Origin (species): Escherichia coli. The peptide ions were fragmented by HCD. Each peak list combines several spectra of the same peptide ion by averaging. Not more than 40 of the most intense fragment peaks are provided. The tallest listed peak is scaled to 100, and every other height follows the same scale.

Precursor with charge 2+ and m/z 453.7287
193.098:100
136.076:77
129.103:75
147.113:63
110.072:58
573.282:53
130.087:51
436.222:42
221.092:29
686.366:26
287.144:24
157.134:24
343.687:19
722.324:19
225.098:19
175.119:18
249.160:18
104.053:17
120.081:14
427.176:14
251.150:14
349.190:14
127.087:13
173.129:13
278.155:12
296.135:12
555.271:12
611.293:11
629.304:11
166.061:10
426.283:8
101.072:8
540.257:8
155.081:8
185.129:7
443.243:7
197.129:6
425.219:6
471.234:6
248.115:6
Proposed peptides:
  GYIHSAMK	0.99
Elemental formula: C40H63N11O11S | Monoisotopic mass: 905.4429 Da | Intensity explained: 82% | Bond coverage: 7 of 7 | Residues the ladder does not order: none
Fragment ions: 104.053 = Imm-M | 110.072 = Imm-H | 129.103 = y1-H2O | 130.087 = y1-NH3 | 136.076 = Imm-Y | 147.113 = y1 | 193.098 = a2 | 221.092 = b2 | 225.098 = internal-HS | 251.150 = internal-IH | 278.155 = y2 | 287.144 = y5++ | 296.135 = internal-HSA | 343.687 = y6++ | 349.190 = y3 | 425.219 = y7++ | 427.176 = internal-HSAM | 436.222 = y4 | 443.243 = a4 | 471.234 = b4 | 540.257 = b5-H2O | 555.271 = y5-H2O | 573.282 = y5 | 611.293 = b6-H2O | 629.304 = b6 | 686.366 = y6